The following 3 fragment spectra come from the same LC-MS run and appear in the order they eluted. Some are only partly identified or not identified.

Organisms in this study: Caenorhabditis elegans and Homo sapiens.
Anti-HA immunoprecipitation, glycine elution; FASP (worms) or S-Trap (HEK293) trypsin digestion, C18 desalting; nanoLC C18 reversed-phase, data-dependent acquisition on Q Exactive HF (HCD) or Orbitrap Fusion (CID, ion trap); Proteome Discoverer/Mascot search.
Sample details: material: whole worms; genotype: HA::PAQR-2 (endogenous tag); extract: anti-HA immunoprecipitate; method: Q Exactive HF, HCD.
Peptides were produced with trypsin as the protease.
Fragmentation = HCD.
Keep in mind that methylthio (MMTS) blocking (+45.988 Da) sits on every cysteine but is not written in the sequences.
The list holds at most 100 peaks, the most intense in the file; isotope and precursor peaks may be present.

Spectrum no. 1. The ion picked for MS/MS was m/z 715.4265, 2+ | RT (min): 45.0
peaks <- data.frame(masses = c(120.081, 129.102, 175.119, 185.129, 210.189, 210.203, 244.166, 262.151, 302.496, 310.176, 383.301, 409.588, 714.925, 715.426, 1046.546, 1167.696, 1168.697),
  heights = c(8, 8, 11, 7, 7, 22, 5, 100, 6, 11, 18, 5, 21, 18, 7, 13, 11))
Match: KPYGRNKPLISR picked at isotope +1 - uncertain
Ions assigned:
* 262.151 = y2
* 714.925 = precursor^2
* 715.426 = precursor^2 iso1
* 1167.696 = b10
* 175.119 = y1
* 1168.697 = b10 iso1

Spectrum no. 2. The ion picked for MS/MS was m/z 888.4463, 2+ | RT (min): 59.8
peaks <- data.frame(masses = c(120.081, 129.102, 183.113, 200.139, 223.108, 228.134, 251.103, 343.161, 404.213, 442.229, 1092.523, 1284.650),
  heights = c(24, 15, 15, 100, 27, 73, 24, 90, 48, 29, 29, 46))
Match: NIDVMKEAEEAAVEVK picked at isotope +1 - uncertain
Ions assigned:
* 200.139 = a2
* 343.161 = b3
* 228.134 = b2
* 442.229 = b4
* 129.102 = y1-18

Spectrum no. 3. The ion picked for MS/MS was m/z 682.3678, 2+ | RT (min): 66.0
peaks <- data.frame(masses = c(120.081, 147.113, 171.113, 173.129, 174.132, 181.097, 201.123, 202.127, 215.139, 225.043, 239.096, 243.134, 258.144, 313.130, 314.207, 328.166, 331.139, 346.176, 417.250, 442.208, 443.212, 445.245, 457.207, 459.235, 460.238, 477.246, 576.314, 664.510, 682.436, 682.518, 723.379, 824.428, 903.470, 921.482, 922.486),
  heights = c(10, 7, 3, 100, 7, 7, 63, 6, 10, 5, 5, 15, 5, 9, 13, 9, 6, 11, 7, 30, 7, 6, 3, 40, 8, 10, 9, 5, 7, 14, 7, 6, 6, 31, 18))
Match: SILEPTFVW(+15.99)QK - favoured
Ions assigned:
* 173.129 = a2
* 201.123 = b2
* 459.235 = y3-18
* 921.482 = y7
* 922.486 = y7 iso1
* 243.134 = LE internal
* 314.207 = b3
* 346.176 = PTF internal
* 215.139 = LE-28 internal
* 477.246 = y3
* 120.081 = immonium F
* 576.314 = y4
* 328.166 = PTF-18 internal
* 460.238 = y3-18 iso1
* 174.132 = a2 iso1
* 723.379 = y5
* 147.113 = y1
* 445.245 = PTFV internal
* 202.127 = b2 iso1
* 331.139 = W(+15.99)Q internal
* 824.428 = y6
* 903.470 = y7-18
* 258.144 = y2-17